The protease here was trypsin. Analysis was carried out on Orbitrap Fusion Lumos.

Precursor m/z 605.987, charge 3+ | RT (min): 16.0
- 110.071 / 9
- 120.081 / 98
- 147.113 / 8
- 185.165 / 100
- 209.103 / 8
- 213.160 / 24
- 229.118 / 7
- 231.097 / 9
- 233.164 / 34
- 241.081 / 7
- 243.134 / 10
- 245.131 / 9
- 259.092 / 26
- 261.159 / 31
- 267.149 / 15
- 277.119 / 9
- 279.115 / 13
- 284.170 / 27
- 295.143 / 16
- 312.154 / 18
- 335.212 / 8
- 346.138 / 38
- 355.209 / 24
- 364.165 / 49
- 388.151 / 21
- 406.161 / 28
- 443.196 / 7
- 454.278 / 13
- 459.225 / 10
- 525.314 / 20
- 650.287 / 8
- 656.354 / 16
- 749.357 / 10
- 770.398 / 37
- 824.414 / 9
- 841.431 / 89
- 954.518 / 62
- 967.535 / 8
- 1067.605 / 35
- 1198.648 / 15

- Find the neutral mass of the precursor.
  Result 1814.939 Da; calc: (m/z − 1.00728) × 3.

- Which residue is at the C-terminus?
  Lysine [K].

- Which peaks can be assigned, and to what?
  110.071: immonium H
120.081: immonium F
147.113: y1
185.165: a2
209.103: int. AH
213.160: b2
229.118: int. VE
231.097: int. EE-CO
241.081: int. EE-H2O
245.131: int. ML
259.092: int. EE
277.119: int. EF
279.115: int. FM
284.170: y2
355.209: y3
388.151: int. EEF-H2O
406.161: int. EEF
454.278: y4
525.314: y5
656.354: y6
749.357: b6
770.398: y7
824.414: y8-NH3
841.431: y8
954.518: y9
1067.605: y10
1198.648: y11

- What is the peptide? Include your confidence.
  1) LVEEFMLLANMAVAHK: 0.99

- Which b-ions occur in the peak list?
  b2 and b6.

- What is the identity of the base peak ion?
  The peak at m/z 185.165 is a2: the first 2 residues (LV), charge 1+, minus CO.

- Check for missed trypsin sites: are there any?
  No.

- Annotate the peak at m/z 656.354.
  Ion: y6. m/z: 656.354. Corresponds to the last 6 residues (MAVAHK), charge 1+.